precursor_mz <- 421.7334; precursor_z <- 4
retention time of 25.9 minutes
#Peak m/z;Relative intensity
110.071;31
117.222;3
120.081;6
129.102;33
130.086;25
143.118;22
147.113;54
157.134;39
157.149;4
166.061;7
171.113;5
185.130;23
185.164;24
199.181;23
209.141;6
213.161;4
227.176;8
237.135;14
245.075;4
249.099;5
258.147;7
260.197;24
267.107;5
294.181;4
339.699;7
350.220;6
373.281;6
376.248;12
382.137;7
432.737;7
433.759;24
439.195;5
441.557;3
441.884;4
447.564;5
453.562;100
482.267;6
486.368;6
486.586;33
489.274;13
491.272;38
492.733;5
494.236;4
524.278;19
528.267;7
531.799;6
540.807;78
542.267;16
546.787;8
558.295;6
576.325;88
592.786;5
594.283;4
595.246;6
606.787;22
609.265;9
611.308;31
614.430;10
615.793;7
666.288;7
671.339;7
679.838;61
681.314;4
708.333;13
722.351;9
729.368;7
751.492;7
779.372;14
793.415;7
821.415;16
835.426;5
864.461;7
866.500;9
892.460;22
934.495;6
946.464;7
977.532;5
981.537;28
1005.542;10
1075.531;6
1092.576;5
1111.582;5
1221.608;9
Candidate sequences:
- ILVHEDIADRFVEK (99%)
Mods: none
Chemical formula: C76H122N20O23
Precursor error: +3.2 ppm
Backbone bonds with an ion: 10 of 13
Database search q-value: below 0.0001
Taxon: Cellulophaga lytica
Neutral mass: 1682.904 Da
Matched peaks:
mz,ion
110.071,imm H
120.081,imm F
129.102,y1-H2O
130.086,y1-NH3
147.113,y1
199.181,a2
227.176,b2
258.147,y2-H2O
339.699,y5²⁺
350.220,LVH internal
382.137,HED internal
432.737,y7²⁺
453.562,y11³⁺
486.586,y12³⁺
489.274,y8²⁺
524.278,y13³⁺
546.787,y9²⁺
611.308,y10²⁺
671.339,y11-NH3²⁺
679.838,y11²⁺
729.368,y12²⁺
793.415,y6
864.461,y7
977.532,y8
1075.531,y9-NH3
1092.576,y9
1221.608,y10

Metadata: Species in the dataset: Cellulophaga lytica and Pseudosulfitobacter pseudonitzschiae. Sample conditions: material: cells from agar colonies; medium: RMAR agar (1.2% agar). The digestion used trypsin. Tandem mass spectra were obtained on Orbitrap Exploris 480 by means of HCD fragmentation.